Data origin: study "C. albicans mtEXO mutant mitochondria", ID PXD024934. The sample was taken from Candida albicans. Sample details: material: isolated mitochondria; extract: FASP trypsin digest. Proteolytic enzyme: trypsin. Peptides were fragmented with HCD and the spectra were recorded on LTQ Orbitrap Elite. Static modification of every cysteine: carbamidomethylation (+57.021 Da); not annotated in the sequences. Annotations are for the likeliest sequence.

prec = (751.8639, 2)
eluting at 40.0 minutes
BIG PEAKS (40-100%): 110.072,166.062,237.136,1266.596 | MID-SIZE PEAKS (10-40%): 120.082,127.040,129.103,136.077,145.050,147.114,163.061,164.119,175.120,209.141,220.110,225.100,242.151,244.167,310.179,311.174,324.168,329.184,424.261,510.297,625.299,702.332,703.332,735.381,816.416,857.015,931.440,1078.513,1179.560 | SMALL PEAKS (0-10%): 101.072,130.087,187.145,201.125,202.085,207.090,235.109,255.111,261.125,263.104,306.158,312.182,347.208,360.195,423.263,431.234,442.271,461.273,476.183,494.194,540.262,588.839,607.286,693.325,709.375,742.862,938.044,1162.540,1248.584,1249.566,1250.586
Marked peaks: y1 (175.120) | y2 (312.182) | y4 (540.262) | y5 (703.332) | y6 (816.416) | y7 (931.440) | y8 (1078.513) | y9 (1179.560) | y10 (1266.596) | y11++ (702.332) | b2 (237.136) | b3 (324.168) | y9-NH3 (1162.540) | y10-H2O (1248.584) | y10-NH3 (1249.566) | y11-H2O++ (693.325) | b3-H2O (306.158) | a2 (209.141) | p-H2O++ (742.862) | HS-H2O internal (207.090) | HS internal (225.100) | FD-CO internal (235.109) | FD internal (263.104) | H immonium (110.072) | F immonium (120.082) | Y immonium (136.077)
Suggested sequence: VHSTFDLYNNHR
Probability correct: 99%
Mods: none; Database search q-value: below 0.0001; From protein: Uncharacterized protein (CAALFM_C405310WA, A0A1D8PMA4); Position in protein: 110-121; Taxon: Candida albicans; Observed mass: 1501.713 Da